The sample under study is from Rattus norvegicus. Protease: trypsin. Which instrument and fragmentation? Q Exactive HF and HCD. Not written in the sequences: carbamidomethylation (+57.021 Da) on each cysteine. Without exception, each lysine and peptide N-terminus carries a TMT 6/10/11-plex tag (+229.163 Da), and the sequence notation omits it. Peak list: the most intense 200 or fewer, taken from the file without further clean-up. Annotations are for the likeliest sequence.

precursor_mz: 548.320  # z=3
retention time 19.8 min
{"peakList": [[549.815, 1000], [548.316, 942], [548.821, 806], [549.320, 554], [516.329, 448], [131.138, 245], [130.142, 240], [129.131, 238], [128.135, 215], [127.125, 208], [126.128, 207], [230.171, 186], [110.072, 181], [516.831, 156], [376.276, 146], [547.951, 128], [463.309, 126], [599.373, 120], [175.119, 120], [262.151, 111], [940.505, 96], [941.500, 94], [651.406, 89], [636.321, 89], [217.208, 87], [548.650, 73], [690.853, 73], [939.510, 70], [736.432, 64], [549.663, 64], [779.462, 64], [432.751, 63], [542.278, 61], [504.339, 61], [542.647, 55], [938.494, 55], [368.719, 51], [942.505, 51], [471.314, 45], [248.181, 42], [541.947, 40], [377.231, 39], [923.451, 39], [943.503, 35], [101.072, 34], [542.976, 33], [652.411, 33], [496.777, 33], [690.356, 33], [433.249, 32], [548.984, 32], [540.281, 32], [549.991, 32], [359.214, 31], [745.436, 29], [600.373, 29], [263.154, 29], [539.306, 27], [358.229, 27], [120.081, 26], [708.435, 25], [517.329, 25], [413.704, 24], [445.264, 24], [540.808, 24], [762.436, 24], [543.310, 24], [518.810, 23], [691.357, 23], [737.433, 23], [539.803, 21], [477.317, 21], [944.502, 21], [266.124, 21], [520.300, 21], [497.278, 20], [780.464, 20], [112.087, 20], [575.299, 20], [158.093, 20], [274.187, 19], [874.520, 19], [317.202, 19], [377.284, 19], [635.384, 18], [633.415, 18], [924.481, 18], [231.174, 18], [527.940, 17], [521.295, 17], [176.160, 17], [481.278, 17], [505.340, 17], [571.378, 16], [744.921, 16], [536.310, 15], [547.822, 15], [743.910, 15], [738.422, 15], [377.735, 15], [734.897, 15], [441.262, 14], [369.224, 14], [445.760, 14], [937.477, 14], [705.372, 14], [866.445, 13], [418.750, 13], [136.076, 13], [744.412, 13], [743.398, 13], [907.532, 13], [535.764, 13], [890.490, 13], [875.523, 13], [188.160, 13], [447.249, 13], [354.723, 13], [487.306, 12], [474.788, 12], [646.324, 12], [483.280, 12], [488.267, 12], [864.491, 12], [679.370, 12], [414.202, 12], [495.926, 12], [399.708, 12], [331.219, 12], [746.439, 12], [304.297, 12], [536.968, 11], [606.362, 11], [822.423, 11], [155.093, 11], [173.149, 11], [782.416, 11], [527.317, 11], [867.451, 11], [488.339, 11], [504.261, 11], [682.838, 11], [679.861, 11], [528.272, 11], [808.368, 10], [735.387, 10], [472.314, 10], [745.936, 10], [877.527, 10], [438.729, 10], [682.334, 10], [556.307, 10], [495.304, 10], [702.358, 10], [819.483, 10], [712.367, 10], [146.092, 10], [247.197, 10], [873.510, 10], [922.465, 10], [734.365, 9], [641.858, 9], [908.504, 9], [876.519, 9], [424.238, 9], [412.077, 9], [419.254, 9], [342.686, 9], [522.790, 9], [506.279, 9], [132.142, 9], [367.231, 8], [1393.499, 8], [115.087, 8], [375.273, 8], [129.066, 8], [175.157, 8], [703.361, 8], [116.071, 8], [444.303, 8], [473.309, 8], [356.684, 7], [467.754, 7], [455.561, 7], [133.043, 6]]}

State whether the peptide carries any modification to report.
None.

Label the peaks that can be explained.
376.28 is y1, 504.34 is y2, 651.41 is y3, 779.46 is y4, 522.79 is y6++, 358.23 is b1, 471.31 is b2, 599.37 is b3, 736.43 is b4, 368.72 is b4++, 864.49 is b5, 432.75 is b5++, 496.78 is b6++, 487.31 is y2-NH3, 762.44 is y4-NH3, 890.49 is y5-NH3, 424.24 is b5-NH3++, 488.27 is b6-NH3++, 571.38 is a3, 708.44 is a4, 542.65 is parent-NH3+++, 548.32 is parent+++, 101.07 is imm Q, 110.07 is imm H, 120.08 is imm F, 230.17 is cleaved tag, 126.13 is reporter, 127.13 is reporter, 128.14 is reporter, 129.13 is reporter, 130.14 is reporter, 131.14 is reporter, 132.14 is reporter M+1, 231.17 is cleaved tag M+1, 369.22 is b4++ M+1, 377.28 is y1 M+1, 433.25 is b5++ M+1, 472.31 is b2 M+1, 497.28 is b6++ M+1, 505.34 is y2 M+1, 548.65 is parent+++ M+1, 548.98 is parent+++ M+2, 600.37 is b3 M+1, 652.41 is y3 M+1, 737.43 is b4 M+1, 780.46 is y4 M+1

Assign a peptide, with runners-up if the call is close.
QLQHQQFQK, probability 99%

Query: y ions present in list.
y1, y2, y3, y4 and y6.